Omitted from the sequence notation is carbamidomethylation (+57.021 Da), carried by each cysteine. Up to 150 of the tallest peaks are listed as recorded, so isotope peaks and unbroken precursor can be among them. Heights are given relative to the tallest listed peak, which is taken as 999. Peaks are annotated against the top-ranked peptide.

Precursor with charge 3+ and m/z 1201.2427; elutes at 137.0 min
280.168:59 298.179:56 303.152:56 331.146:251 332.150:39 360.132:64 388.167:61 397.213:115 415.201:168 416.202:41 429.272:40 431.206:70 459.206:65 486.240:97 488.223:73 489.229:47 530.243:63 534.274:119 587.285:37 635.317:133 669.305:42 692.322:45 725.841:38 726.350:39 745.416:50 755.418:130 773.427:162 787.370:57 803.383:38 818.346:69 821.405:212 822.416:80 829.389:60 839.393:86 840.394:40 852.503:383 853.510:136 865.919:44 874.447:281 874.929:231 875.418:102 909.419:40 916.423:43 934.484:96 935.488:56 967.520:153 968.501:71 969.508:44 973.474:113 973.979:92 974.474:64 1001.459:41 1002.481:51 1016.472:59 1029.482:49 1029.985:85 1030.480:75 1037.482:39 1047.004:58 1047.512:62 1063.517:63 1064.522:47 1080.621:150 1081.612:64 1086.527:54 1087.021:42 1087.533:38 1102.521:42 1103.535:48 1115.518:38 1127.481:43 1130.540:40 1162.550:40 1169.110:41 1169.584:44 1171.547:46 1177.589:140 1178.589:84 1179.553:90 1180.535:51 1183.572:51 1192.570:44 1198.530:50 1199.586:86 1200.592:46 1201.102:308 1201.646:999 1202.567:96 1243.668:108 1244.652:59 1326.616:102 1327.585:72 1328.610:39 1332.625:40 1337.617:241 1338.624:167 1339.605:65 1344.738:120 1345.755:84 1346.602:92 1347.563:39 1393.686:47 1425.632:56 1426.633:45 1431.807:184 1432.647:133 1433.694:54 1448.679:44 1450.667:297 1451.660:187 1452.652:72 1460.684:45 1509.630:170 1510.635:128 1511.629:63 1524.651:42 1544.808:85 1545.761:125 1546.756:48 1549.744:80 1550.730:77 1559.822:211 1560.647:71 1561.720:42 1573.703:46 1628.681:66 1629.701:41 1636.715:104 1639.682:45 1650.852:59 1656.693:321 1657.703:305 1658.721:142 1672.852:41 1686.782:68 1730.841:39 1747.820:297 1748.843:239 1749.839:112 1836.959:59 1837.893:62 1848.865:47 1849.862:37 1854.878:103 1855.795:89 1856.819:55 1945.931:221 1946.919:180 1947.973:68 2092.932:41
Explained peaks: [(280.168, "int. PTV-H2O"), (298.179, "int. PTV"), (303.152, "a(3)"), (331.146, "b(3)"), (332.150, "b(3) isotope"), (388.167, "b(4)"), (397.213, "y(3)"), (431.206, "a(5)"), (459.206, "b(5)"), (530.243, "b(6)"), (534.274, "y(4)"), (635.317, "y(5)"), (669.305, "y(10) 2+"), (692.322, "int. PFHFY"), (725.841, "y(11) 2+"), (803.383, "y(6)-H2O"), (818.346, "b(8)"), (821.405, "y(6)"), (822.416, "y(6) isotope"), (839.393, "int. PFHFYF"), (840.394, "int. PFHFYF isotope"), (865.919, "y(14)-NH3 2+"), (874.447, "y(14) 2+"), (916.423, "y(15)-NH3 2+"), (934.484, "y(7)"), (935.488, "y(7) isotope"), (973.474, "y(16) 2+"), (973.979, "y(16) 2+ isotope"), (974.474, "y(16) 2+ 2nd isotope"), (1047.004, "y(17) 2+"), (1047.512, "y(17) 2+ isotope"), (1063.517, "y(8)"), (1064.522, "y(8) isotope"), (1177.589, "y(9)"), (1178.589, "y(9) isotope"), (1337.617, "y(10)"), (1338.624, "y(10) isotope"), (1346.602, "b(12)"), (1432.647, "y(11)-H2O"), (1450.667, "y(11)"), (1451.660, "y(11) isotope"), (1452.652, "y(11) 2nd isotope"), (1509.630, "b(13)"), (1510.635, "b(13) isotope"), (1511.629, "b(13) 2nd isotope"), (1549.744, "y(12)"), (1639.682, "b(14)-NH3"), (1656.693, "b(14)"), (1657.703, "b(14) isotope"), (1730.841, "y(14)-NH3"), (1747.820, "y(14)"), (1848.865, "y(15)"), (1849.862, "y(15) isotope"), (1945.931, "y(16)"), (1946.919, "y(16) isotope")]
Possible identities:
- CAVGAACQPFHFYFPTPTVLCNEIWTHSYK (very strong)
Formula: C166H233N41O44S3; Precursor mass error: +17.9 ppm; Share of listed intensity explained: 42%; Stretches of unproven order: C1-V3, C7-Q8, P9-F12, P17-T18, S28-K30

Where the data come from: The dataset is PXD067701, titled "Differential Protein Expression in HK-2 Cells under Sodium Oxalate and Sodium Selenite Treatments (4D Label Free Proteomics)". Organism of origin: Homo sapiens. The sample: strain: HK-2; material: cells. The protein sample was treated with trypsin for digestion. Data were collected with HCD fragmentation on Q Exactive.